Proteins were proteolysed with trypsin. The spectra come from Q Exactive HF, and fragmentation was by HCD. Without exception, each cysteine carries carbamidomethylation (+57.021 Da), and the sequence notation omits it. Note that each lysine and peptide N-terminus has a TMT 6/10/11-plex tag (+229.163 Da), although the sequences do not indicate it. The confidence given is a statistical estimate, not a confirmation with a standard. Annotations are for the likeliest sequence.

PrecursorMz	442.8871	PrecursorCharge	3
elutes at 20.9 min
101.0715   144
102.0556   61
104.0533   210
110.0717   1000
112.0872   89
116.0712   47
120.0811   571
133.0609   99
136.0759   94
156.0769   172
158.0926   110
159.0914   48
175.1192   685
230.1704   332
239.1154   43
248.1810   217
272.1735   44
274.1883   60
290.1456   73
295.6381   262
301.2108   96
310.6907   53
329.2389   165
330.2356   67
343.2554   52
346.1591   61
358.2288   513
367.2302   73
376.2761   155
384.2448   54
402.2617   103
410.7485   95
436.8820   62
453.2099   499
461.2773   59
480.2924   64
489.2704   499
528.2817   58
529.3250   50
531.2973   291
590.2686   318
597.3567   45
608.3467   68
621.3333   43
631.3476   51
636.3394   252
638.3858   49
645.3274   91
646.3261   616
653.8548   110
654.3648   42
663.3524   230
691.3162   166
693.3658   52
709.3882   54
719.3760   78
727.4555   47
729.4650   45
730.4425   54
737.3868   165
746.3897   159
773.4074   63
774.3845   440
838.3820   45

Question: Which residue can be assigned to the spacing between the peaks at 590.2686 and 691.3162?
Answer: Between the peaks lies a gap of 101.0476, matching threonine (T), for which the residue mass is 101.0477.

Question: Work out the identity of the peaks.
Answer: {"101.0715": "immonium Q", "104.0533": "immonium M", "110.0717": "immonium H", "112.0872": "immonium R-NH3", "120.0811": "immonium F", "136.0759": "immonium Y", "158.0926": "y_1-NH3", "175.1192": "y_1", "230.1704": "tag ion", "239.1154": "int. TH", "290.1456": "y_2", "295.6381": "y_4²⁺", "330.2356": "a_1", "346.1591": "y_5²⁺", "358.2288": "b_1", "436.8820": "parent-H2O³⁺", "453.2099": "y_3", "461.2773": "a_2", "489.2704": "b_2", "590.2686": "y_4", "608.3467": "a_3", "636.3394": "b_3", "691.3162": "y_5", "709.3882": "a_4", "719.3760": "b_4-H2O", "737.3868": "b_4", "838.3820": "y_6"}

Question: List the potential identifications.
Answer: QMFTHYDR [very strong]

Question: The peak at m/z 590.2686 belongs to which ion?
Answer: The identity of the m/z 590.2686 peak is y_4: the last 4 residues (HYDR), charge 1+.